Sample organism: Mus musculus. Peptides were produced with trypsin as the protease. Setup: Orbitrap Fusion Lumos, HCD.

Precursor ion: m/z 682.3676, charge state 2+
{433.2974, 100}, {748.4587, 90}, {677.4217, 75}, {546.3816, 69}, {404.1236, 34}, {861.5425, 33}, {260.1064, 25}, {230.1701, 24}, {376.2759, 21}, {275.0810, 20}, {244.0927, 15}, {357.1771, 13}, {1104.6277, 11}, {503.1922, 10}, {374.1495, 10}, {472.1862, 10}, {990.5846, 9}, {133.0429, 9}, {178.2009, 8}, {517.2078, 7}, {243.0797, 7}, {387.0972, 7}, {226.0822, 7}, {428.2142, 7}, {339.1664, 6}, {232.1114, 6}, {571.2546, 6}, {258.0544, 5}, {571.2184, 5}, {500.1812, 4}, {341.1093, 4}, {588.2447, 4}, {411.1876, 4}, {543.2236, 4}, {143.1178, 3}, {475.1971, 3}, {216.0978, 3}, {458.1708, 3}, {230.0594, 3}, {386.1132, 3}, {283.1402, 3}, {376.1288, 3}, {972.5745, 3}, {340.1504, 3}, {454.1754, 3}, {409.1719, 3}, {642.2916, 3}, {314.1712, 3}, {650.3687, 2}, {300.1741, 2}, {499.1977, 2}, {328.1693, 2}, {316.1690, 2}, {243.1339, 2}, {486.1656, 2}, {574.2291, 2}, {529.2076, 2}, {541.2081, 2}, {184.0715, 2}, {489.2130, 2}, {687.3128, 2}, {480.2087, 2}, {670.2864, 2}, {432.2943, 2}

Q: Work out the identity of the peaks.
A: imm. C(cam) = 133.0429, int. NE-28 = 216.0978, int. NE-18 = 226.0822, cleaved tag = 230.1701, a2 = 232.1114, int. EL = 243.1339, int. NE = 244.0927, b2 = 260.1064, int. C(cam)N = 275.0810, int. ELA = 314.1712, int. LAM = 316.1690, int. NEL-18 = 339.1664, int. NEL = 357.1771, b3 = 374.1495, y1 = 376.2759, int. C(cam)NE-18 = 386.1132, int. C(cam)NE = 404.1236, int. NELA = 428.2142, y2 = 433.2974, a4 = 475.1971, b4-17 = 486.1656, b4 = 503.1922, int. C(cam)NEL = 517.2078, y3 = 546.3816, b6-17 = 670.2864, y4 = 677.4217, b6 = 687.3128, y5 = 748.4587, y6 = 861.5425, y7-18 = 972.5745, y7 = 990.5846, y8 = 1104.6277

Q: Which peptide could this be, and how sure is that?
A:
  VC(cam)NELAMLGK(tmt) (confidence 0.99)